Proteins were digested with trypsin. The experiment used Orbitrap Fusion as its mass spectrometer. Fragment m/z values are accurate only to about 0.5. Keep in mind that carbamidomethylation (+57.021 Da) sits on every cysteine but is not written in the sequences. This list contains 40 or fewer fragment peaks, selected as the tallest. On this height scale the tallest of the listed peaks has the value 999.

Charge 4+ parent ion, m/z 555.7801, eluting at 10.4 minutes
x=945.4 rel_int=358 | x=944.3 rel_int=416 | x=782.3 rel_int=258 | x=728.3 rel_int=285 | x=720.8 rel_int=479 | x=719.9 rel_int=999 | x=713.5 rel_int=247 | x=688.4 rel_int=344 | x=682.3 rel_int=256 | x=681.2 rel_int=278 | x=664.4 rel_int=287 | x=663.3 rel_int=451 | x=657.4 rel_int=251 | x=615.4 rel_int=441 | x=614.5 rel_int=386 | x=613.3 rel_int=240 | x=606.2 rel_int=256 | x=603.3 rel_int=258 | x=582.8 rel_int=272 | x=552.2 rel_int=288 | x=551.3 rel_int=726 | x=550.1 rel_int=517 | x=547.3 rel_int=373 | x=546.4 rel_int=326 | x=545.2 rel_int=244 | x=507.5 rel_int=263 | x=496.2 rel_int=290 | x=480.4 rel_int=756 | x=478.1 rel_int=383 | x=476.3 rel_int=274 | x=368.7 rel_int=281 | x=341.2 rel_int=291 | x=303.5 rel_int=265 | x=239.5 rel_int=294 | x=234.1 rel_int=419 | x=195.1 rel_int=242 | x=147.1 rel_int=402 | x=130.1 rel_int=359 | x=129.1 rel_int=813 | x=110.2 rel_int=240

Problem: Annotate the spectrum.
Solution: y1 (147.1), y2 (234.1), y4 (476.3), y5 (613.3), y8 (944.3), y9^2 (546.4), y12^2 (719.9), y12^3 (480.4), b2 (195.1), b5 (496.2), b7 (681.2), b7^2 (341.2), b8 (782.3), y1-H2O (129.1), b18^3 or b7-H2O (663.3), parent-H2O^4 (551.3)

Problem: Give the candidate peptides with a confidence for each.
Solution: HGSITQGTPLHM[Oxidation]PPHHLESK
Confidence in the match: secure, 99%
Could also be: none close

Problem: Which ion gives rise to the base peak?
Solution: The signal at m/z 719.9 is annotated y12^2: the last 12 residues (PLHMPPHHLESK), charge 2+.